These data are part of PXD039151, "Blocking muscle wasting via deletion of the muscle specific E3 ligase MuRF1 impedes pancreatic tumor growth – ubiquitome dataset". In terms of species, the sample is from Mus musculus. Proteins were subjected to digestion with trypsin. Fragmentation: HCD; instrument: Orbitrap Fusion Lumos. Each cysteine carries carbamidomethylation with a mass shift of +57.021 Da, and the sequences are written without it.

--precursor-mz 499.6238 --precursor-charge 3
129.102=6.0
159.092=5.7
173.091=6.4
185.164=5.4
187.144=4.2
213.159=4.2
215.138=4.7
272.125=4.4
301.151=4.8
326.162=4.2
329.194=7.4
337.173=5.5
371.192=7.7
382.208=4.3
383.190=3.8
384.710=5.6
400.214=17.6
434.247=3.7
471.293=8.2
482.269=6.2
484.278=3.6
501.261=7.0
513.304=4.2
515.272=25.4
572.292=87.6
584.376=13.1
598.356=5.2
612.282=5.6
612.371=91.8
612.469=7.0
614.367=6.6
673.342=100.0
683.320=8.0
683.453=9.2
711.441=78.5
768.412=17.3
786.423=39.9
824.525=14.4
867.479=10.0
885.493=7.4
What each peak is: y2 +PG 173.091 | y3 +R 329.194 | y4 +W 515.272 | y5 +G 572.292 | y6 +T 673.342 | y6²⁺ 337.173 | y7 +L 786.423 | y8 +V 885.493 | b3 +KGD 301.151 | b4 +V 400.214 | b6 +VI 612.371 | b7 +V 711.441 | b8 +L 824.525 | y7-H2O 768.412 | y7-H2O²⁺ 384.710 | y8-H2O 867.479 | y8-H2O²⁺ 434.247 | b4-H2O 382.208 | b4-NH3 383.190 | a6 584.376 | int VI-CO 185.164 | int LT-CO 187.144 | int VI 213.159 | int LT 215.138 | int GDV 272.125 | int GDVV 371.192 | immonium W 159.092
Rank 1: KGDVVIVLTGWRPG
Match confidence: almost certain, 99%
Also possible: none
Modifications: none; Calculated mass: 1495.8511 Da; Precursor mass error: -1.0 ppm; Bond coverage: 9 of 13; Protein match: Pyruvate kinase PKM (Pkm, P52480); Location: 505-518; Observed mass: 1495.850 Da; Termini: one end was not made by the enzyme; Stretches of unproven order: K1-D3, V5-I6, P13-G14